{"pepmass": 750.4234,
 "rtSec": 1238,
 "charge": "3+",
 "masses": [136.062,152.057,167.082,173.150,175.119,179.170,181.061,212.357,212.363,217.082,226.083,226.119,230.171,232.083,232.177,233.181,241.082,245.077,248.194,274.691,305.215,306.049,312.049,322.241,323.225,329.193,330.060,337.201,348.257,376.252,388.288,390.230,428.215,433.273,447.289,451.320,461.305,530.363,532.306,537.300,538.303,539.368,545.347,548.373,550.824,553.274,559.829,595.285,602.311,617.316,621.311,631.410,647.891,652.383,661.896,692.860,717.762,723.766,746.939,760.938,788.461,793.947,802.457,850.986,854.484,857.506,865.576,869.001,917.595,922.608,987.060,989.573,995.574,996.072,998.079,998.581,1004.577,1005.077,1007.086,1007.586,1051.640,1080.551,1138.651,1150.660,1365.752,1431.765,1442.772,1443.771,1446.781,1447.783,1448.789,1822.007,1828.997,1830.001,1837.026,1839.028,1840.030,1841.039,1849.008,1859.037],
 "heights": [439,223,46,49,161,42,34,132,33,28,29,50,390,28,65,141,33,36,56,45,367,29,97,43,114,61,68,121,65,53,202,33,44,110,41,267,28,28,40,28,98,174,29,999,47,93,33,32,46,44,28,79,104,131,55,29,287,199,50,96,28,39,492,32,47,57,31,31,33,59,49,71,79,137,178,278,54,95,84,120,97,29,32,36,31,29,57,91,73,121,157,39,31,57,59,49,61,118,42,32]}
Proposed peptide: [TMTpro]-QK[TMTpro]SEGRPET[Phospho]PK[TMTpro]
Est. probability: 99%
Other candidates: nothing close
Formula: C76[13C]21H165N20[15N]6O31P
Calculated monoisotopic mass: 2248.2398 Da
Precursor mass error: +3.8 ppm
Share of listed intensity explained: 31%
Bond coverage: 6 of 10
Organism: Mus musculus
Neutral mass: 2248.248 Da
Peaks accounted for:
548.373 → y2+
802.457 → b9-H3PO4++
305.215 → cleaved tag
717.762 → p-H3PO4+++
451.320 → y1+
433.273 → b1+
647.891 → b6++
760.938 → b8++
631.410 → y3-H3PO4+
857.506 → y5-H3PO4+
274.691 → y2++
850.986 → b10-H3PO4++
865.576 → b2+
530.363 → y2-H2O+

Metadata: The specimen is from Mus musculus. Conditions of this sample: run type: fraction series; material: leukemia cells from xenograft; health: CRLF2-rearranged Ph-like B-cell acute lymphoblastic leukemia; treatment: ruxolitinib in vivo; extract: TiO2 phosphopeptide enrichment; mixed channels: ruxolitinib 0, 3, 7, 28, 56 days in two xenograft models; fraction: 8. Proteins were proteolysed with trypsin. The instrument was Q Exactive HF, and the fragmentation method was HCD.